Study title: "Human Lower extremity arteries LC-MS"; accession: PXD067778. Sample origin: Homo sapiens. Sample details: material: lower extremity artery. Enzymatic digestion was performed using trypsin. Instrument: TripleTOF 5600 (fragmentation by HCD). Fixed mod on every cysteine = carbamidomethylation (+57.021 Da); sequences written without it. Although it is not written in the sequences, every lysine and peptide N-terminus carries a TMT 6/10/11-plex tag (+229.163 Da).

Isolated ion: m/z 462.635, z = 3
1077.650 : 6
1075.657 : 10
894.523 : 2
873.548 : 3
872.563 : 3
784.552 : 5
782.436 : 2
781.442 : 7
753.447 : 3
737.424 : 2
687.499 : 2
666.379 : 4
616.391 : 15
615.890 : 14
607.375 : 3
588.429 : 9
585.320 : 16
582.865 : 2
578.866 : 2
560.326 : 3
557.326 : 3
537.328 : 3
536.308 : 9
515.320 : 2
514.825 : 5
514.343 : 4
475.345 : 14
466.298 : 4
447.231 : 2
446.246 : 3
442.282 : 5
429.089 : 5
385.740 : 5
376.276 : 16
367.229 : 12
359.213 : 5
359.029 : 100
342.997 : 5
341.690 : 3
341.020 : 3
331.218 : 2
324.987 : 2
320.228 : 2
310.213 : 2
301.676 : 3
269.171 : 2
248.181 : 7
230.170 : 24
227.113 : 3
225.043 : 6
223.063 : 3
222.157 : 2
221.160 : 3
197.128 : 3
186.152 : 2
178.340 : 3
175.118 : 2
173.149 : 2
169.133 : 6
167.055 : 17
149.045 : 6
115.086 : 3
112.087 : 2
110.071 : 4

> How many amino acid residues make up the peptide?
A total of 8 residues.

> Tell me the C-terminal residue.
K = lysine.

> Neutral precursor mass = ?
1384.883 Da = 3 × (m/z − 1.00728).

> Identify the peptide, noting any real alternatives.
ESRPVIVK (99%)

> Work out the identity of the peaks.
376.276 y1, 475.345 y2, 588.429 y3, 687.499 y4, 784.552 y5, 514.343 y7++, 359.213 b1, 446.246 b2, 301.676 b3++, 585.320 b3-NH3, 341.690 b4-NH3++, 781.442 b5-NH3, 894.523 b6-NH3, 331.218 a1, 310.213 PVI internal, 112.087 R-NH3 immonium, 230.170 cleaved tag